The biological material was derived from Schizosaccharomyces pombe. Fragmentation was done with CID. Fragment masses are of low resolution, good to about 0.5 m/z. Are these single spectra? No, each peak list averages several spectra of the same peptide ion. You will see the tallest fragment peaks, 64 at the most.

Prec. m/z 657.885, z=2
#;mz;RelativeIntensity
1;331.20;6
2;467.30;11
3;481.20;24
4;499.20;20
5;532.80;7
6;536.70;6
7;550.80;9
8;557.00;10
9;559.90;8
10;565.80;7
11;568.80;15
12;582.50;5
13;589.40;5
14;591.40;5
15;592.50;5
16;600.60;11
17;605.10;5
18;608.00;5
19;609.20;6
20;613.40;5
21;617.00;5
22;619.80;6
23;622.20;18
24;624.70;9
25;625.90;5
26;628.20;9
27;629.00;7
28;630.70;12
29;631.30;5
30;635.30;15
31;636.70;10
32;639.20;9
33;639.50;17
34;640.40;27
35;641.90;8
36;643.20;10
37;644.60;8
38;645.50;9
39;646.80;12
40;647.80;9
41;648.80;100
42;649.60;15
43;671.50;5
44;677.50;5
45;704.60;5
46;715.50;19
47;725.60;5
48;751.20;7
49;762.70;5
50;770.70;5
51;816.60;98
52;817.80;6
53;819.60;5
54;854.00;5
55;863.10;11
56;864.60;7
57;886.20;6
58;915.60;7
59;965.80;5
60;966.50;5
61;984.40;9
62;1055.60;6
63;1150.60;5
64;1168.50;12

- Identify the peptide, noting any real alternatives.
  AINTVTGDLVALK (0.99)

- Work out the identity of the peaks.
  648.80  p-H2O²⁺
816.60  y_8
640.40  b_7-NH3 or y_6-H2O
481.20  b_5-H2O
499.20  b_5
715.50  y_7
1168.50  b_12
557.00  y_11-H2O²⁺
984.40  b_10
639.20  b_7-H2O
565.80  y_11²⁺
915.60  y_9
1055.60  b_11
331.20  y_3
1150.60  b_12-H2O
966.50  b_10-H2O

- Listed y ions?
  y3, y7, y8, y9 and y11.

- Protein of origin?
  CTD kinase subunit alpha (lsk1, O14098), residues 294 to 306.

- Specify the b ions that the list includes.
  b5, b10, b11 and b12.

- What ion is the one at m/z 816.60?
  The ion y_8 gives the peak at m/z 816.60; it corresponds to the last 8 residues (TGDLVALK), charge 1+.